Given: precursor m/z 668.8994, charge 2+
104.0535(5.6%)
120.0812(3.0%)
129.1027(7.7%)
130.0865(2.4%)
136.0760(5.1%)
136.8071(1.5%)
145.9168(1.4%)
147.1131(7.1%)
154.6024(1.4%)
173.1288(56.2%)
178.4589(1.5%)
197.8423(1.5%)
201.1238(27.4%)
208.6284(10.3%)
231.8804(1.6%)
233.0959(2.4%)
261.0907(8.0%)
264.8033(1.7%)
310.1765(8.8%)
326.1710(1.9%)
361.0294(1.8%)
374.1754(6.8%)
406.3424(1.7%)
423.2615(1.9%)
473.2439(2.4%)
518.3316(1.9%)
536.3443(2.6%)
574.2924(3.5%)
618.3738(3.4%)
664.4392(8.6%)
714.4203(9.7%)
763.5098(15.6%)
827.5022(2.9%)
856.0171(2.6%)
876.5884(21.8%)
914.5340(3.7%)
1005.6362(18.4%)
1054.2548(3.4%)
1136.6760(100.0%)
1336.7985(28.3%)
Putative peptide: TVMELVKIIYK [99%]
Modifications: none | Calculated mass: 1335.7836 Da | Error: +0.5 ppm | From protein: Endoribonuclease LACTB2 (LACTB2, Q53H82) | Protein positions: 237-247 | Species: Homo sapiens | Residues whose order the peaks leave open: none
Interpreted peaks: 147.1131 [y1], 310.1765 [y2], 423.2615 [y3], 536.3443 [y4], 664.4392 [y5], 763.5098 [y6], 876.5884 [y7], 1005.6362 [y8], 1136.6760 [y9], 618.3738 [y10 2+], 201.1238 [b2], 574.2924 [b5], 914.5340 [b8], 129.1027 [y1-H2O], 130.0865 [y1-NH3], 518.3316 [y4-H2O], 173.1288 [a2], 1336.7985 [prec], 233.0959 [ME-CO internal], 261.0907 [ME internal], 374.1754 [MEL internal], 473.2439 [VMEL internal], 104.0535 [imm M], 136.0760 [imm Y]

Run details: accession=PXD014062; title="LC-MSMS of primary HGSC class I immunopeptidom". Material from Homo sapiens was analysed. Recorded for this sample: material: ovarian tumor tissue; clinical group: high-grade serous ovarian carcinoma; extract: MHC class I immunoprecipitated peptides (W6/32). Keep in mind that nobody digested this sample with a protease before measuring it. Acquisition was done on Q Exactive HF.